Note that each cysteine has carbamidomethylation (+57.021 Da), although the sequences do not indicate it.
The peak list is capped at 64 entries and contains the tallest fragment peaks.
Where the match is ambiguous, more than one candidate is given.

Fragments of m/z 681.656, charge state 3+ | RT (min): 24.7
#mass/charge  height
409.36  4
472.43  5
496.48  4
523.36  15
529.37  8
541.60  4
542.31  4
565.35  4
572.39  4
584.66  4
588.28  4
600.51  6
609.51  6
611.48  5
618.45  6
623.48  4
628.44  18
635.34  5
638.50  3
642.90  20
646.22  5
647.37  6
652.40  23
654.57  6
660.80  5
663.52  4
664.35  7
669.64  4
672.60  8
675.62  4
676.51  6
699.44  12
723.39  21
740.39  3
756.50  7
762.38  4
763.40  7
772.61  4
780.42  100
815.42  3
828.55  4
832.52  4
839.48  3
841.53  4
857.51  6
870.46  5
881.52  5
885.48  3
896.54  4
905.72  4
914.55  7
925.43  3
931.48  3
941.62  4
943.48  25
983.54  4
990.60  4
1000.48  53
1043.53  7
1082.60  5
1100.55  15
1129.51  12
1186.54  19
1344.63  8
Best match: TNKGQVAGTGEGYGSENAFR, probability 99%
Mods: none
Elemental formula: C85H131N27O32
Backbone bonds with an ion: 10 of 19
Measured neutral mass: 2041.946 Da
Residues whose order the peaks leave open: T1-Q5, S15-R20
Peak assignments: {"529.37": "b5", "565.35": "y10^2+", "628.44": "b6", "672.60": "y13^2+", "699.44": "b7", "723.39": "y6", "756.50": "b8", "762.38": "y7-18", "763.40": "y7-17", "780.42": "y7", "839.48": "b9-18", "857.51": "b9", "896.54": "b10-18", "925.43": "y8-18", "943.48": "y8", "1000.48": "y9", "1043.53": "b11", "1082.60": "b12-18", "1100.55": "b12", "1129.51": "y10", "1186.54": "y11", "1344.63": "y13"}

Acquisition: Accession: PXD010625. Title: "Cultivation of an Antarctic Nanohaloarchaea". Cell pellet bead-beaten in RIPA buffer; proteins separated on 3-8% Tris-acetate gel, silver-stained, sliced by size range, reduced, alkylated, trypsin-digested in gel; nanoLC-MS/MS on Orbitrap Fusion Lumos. Protein digestion was performed with trypsin. The experiment used Orbitrap Fusion Lumos as its mass spectrometer. Low-resolution MS/MS; allow 0.5 m/z on fragment masses.